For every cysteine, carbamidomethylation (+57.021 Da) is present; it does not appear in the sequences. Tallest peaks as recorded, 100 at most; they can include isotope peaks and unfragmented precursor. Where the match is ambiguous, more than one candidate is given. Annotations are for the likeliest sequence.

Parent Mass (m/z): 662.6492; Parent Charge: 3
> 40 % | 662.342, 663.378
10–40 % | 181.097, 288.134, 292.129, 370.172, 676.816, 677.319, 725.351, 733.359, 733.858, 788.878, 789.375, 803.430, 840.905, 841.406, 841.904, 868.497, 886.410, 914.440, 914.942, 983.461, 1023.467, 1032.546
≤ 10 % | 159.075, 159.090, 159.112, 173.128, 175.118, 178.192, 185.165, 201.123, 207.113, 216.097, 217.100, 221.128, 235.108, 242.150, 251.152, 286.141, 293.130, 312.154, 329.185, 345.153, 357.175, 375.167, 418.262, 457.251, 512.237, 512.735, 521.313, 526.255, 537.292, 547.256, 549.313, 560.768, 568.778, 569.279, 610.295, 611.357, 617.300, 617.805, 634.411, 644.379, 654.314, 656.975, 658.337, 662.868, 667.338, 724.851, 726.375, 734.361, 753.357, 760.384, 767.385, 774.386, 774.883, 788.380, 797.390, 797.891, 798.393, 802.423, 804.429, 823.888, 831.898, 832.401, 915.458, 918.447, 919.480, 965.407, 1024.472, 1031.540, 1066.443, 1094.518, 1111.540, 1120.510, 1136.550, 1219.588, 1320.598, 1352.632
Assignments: y3 at 370.172, y5 at 611.357, y6 at 726.375, y7 at 886.410, y8 at 1023.467, y8++ at 512.237, y9 at 1136.550, y9++ at 568.778, y11 at 1352.632, y11++ at 676.816, y12++ at 733.359, y13++ at 797.390, y14++ at 840.905, y15++ at 914.440, b2 at 159.075, y12-NH3++ at 724.851, y13-H2O++ at 788.380, y13-NH3++ at 788.878, y14-H2O++ at 831.898, b3-H2O at 288.134, b4-H2O at 375.167, b6-NH3 at 617.300, b16-NH3++ at 918.447, precursor-NH3+++ at 656.975, int LS-CO at 173.128, int LS at 201.123, int FS-CO at 207.113, int SQ at 216.097, int FS at 235.108, int QL at 242.150, int LH at 251.152, y8++ isotope at 512.735, y9++ isotope at 569.279, y11++ isotope at 677.319, y12-NH3++ isotope at 725.351, y12++ isotope at 733.858, y12++ 2nd isotope at 734.361, y13-NH3++ isotope at 789.375, y13++ isotope at 797.891, y13++ 2nd isotope at 798.393, y14-H2O++ isotope at 832.401, y14++ isotope at 841.406, y14++ 2nd isotope at 841.904, y15++ isotope at 914.942, y8 isotope at 1024.472
Possible identities:
* GTFSQLSELHCDKLHVD, probability 99%
Mods: only the fixed ones
Chemical formula: C85H132N24O29S
Monoisotopic mass: 1984.9313 Da
Error: -2.8 ppm
Explained intensity: 48%
Bond coverage: 11 of 16
Organism: Homo sapiens
Observed mass: 1984.926 Da
Order not shown by the fragments: G1-T2, S7-E8, K13-L14, H15-D17

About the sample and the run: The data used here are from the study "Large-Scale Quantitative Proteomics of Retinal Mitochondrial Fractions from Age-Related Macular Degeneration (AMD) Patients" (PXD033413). The origin of the sample is Homo sapiens. Sample conditions: material: retinal pigment epithelium, organelle-enriched fraction; clinical group: early AMD (Minnesota Grading System stage 2). Proteolysis: trypsin. Instrument of acquisition: Orbitrap Fusion Lumos.